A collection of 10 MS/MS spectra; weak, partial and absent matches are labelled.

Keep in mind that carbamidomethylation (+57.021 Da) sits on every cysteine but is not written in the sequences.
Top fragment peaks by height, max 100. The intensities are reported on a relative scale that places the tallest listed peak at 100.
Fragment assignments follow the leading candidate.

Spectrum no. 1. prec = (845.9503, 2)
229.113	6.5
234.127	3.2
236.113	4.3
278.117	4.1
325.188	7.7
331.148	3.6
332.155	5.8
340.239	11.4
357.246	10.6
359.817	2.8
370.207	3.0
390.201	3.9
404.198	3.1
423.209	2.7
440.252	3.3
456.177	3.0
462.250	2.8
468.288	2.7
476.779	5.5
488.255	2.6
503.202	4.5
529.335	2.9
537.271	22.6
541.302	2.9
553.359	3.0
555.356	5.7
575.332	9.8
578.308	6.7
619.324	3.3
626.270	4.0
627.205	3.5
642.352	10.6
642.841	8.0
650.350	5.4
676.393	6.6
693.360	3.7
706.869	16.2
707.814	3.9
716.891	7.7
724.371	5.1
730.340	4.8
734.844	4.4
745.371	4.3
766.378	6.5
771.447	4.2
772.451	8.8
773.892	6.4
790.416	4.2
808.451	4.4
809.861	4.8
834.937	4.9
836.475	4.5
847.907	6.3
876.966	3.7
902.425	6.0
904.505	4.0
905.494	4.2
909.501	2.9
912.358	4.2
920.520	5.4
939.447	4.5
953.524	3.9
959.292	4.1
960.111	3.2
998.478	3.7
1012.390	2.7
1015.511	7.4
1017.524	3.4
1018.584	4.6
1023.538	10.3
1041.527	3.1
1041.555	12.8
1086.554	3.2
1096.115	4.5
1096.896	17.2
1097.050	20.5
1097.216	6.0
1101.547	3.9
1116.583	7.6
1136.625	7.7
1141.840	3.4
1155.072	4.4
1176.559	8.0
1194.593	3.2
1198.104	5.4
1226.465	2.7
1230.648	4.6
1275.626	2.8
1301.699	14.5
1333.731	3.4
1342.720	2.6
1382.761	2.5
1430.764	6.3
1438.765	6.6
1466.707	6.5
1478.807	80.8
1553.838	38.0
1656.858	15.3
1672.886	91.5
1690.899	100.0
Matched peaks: 390.201: y3 +ENK; 537.271: y4 +F; 650.350: y5 +I; 902.425: y7 +HD; 1015.511: y8 +L; 1116.583: y9 +T; 1342.720: y11 +II; 1553.838: y13 +PN; 462.250: b4; 575.332: b5 +I; 1041.555: b9; 1301.699: b11 +IF; 1430.764: b12 +E; 998.478: y8-NH3; 1438.765: y12-H2O; 331.148: b3-H2O; 771.447: b7-H2O; 909.501: b8-NH3; 1023.538: b9-H2O; 1136.625: b10-H2O; 642.352: b11-H2O++; 642.841: b11-NH3++; 706.869: b12-H2O++; 1690.899: p; 325.188: int(PNI)
Assignment: HPNIITLHDIFENK
Match probability: 99%
Alternatives: none in contention

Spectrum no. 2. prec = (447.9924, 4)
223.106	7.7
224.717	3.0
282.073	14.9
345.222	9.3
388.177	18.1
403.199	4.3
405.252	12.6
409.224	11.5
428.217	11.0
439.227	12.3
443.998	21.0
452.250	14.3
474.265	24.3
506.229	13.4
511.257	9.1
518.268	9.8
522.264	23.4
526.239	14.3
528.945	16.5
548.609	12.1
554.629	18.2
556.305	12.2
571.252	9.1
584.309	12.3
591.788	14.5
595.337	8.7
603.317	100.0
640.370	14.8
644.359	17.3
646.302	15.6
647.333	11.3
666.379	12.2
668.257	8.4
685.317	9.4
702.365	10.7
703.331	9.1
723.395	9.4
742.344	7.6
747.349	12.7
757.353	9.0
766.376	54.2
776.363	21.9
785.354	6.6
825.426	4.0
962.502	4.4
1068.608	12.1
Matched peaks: none made
Assignment: no reliable match

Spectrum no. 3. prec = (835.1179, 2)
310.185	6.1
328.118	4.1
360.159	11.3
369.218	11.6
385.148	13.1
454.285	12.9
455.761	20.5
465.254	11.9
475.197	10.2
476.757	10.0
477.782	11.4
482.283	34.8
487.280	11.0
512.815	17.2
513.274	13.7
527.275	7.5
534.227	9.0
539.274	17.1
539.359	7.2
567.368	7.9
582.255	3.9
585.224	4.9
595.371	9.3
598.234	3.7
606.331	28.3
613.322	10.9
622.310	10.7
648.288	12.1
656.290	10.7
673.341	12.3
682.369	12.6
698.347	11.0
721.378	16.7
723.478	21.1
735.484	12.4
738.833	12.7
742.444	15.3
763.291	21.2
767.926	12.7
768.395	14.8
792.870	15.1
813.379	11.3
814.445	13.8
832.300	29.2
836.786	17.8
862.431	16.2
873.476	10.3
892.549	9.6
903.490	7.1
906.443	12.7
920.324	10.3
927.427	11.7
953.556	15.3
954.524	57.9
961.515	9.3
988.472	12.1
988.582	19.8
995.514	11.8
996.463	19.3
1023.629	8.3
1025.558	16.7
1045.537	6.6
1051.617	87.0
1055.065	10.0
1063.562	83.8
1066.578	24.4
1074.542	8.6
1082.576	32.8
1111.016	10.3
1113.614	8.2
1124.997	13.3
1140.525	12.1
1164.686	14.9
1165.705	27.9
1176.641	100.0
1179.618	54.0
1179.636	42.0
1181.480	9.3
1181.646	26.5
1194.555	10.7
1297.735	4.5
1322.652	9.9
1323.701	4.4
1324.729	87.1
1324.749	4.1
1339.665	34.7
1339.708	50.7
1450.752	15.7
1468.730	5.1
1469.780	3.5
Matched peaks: none made
Assignment: not identified

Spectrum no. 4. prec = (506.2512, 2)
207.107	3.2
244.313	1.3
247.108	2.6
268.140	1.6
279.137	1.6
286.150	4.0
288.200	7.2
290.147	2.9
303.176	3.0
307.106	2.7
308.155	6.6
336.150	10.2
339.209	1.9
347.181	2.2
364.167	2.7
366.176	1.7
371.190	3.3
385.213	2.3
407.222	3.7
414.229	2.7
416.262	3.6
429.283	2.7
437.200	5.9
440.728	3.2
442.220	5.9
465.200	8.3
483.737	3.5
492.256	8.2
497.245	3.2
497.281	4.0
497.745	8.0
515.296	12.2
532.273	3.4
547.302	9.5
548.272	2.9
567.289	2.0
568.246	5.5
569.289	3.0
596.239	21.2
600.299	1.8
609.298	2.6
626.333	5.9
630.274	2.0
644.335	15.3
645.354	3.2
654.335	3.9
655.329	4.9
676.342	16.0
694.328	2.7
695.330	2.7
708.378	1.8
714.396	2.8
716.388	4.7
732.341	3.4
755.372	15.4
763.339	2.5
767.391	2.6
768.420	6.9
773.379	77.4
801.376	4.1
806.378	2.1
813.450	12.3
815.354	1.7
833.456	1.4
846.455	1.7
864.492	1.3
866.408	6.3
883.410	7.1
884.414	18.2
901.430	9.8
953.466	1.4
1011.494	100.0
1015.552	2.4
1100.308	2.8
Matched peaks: none made
Assignment: none found

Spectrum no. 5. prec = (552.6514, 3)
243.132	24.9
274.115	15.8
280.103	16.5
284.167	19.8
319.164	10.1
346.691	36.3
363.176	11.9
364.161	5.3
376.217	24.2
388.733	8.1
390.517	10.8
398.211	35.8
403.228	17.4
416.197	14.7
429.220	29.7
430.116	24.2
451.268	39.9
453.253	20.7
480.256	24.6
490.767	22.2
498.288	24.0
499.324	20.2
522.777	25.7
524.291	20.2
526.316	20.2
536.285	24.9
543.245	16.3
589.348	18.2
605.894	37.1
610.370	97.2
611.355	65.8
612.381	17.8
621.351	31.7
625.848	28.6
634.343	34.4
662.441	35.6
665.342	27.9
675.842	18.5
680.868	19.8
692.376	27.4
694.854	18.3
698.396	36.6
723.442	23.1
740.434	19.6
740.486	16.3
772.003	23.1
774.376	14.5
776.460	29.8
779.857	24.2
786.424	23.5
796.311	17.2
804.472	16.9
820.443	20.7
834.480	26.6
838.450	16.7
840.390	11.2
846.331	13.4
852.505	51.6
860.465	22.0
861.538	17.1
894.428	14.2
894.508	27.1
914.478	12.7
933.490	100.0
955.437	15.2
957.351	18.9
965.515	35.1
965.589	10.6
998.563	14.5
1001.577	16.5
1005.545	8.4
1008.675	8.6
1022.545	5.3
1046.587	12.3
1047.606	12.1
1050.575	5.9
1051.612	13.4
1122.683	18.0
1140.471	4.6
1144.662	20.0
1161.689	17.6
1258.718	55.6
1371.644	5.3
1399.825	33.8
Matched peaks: none made
Assignment: none found

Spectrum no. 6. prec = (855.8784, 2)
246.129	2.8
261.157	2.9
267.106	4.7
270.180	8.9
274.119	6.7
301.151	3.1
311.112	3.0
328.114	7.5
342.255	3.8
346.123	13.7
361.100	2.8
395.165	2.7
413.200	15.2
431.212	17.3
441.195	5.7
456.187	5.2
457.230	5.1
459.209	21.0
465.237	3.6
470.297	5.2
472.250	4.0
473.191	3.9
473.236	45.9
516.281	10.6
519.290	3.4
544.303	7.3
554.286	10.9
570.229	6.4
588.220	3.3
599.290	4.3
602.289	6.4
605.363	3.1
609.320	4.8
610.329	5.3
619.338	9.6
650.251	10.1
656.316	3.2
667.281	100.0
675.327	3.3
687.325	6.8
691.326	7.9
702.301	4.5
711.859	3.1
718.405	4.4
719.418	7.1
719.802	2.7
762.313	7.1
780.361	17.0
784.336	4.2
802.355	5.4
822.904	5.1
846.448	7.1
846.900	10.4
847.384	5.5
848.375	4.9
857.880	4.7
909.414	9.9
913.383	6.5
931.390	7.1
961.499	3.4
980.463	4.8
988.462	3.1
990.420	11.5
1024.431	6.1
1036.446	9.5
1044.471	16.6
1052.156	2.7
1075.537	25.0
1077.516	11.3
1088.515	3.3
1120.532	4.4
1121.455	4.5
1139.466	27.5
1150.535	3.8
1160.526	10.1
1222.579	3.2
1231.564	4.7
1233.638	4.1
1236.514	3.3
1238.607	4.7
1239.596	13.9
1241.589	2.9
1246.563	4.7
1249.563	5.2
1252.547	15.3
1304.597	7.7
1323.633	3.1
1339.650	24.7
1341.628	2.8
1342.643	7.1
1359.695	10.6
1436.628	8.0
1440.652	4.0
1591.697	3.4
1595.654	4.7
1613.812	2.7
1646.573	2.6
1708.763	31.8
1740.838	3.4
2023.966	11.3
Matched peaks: none made
Assignment: unknown

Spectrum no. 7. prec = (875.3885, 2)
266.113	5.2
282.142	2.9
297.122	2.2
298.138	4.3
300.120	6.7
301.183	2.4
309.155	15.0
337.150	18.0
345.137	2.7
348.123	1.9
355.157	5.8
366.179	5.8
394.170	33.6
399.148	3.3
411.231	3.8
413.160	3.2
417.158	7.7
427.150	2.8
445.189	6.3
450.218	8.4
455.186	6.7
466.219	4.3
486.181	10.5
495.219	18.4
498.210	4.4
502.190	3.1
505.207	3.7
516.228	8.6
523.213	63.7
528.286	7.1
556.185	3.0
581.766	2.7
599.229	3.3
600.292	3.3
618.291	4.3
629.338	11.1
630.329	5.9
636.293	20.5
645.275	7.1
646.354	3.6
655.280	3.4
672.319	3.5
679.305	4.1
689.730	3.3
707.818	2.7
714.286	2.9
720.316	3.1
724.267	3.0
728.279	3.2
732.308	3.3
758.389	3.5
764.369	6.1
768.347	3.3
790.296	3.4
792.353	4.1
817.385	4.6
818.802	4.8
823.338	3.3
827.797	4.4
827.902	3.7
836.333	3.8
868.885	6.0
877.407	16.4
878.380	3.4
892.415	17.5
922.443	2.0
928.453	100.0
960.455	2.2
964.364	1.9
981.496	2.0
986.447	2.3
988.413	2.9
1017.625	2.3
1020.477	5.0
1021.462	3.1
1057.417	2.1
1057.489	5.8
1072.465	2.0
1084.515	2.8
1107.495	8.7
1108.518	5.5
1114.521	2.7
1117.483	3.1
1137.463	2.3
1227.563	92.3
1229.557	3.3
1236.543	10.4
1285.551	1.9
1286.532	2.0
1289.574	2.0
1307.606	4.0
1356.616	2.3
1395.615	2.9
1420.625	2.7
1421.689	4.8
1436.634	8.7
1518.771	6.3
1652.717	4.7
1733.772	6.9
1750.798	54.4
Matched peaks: none made
Assignment: no reliable match

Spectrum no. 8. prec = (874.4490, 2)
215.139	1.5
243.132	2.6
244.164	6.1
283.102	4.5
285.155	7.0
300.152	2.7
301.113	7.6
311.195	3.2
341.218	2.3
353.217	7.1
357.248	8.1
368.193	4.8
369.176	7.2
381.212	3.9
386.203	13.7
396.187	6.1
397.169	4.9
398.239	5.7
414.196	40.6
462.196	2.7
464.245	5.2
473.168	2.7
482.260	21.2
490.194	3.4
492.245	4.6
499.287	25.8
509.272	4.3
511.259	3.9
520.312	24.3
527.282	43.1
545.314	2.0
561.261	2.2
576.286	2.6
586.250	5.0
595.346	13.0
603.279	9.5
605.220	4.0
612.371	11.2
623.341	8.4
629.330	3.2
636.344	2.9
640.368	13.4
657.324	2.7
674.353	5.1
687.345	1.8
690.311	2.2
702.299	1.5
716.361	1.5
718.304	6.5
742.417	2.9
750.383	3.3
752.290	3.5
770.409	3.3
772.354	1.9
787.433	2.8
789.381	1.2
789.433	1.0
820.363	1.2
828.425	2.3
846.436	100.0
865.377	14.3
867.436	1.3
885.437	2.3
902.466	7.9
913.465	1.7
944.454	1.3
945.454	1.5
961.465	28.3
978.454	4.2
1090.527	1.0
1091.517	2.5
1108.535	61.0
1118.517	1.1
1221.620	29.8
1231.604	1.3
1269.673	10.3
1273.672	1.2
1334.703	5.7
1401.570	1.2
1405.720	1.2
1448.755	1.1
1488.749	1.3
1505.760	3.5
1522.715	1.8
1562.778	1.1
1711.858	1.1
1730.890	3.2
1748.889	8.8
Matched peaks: none made
Assignment: not identified

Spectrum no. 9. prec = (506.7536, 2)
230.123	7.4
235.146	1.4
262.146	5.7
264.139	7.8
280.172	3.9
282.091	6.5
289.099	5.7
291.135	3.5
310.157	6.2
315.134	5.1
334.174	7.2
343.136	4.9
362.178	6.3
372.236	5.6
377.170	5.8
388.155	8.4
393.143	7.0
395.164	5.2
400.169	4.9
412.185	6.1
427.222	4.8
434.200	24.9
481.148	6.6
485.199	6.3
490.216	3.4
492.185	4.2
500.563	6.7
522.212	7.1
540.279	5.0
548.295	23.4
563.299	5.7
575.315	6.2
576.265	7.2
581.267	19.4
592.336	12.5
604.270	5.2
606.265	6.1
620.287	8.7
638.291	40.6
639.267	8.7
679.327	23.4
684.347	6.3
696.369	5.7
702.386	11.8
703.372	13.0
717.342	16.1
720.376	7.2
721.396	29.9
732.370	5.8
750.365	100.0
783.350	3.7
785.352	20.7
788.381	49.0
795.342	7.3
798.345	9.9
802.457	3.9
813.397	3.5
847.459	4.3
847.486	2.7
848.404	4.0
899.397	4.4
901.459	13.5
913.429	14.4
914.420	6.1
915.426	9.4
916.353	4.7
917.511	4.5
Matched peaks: 679.327: y5; 750.365: y6 +A; 913.429: y7 +Y; 334.174: b3 +VYA; 235.146: a2
Assignment: VYAMCQIK
Match probability: 65%
Alternatives: something else 35%

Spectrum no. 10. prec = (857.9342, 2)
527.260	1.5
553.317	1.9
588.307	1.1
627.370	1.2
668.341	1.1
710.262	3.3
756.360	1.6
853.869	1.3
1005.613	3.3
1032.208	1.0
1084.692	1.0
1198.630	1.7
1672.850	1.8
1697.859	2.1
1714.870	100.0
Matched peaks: none made
Assignment: no reliable match

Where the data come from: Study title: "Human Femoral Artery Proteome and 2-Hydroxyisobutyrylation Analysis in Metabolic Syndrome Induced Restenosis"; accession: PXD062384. Organism(s): Homo sapiens. The enzyme used for digestion was trypsin. Acquisition instrument: timsTOF Pro. The software merged each recognised isotope cluster into one peak at charge 1.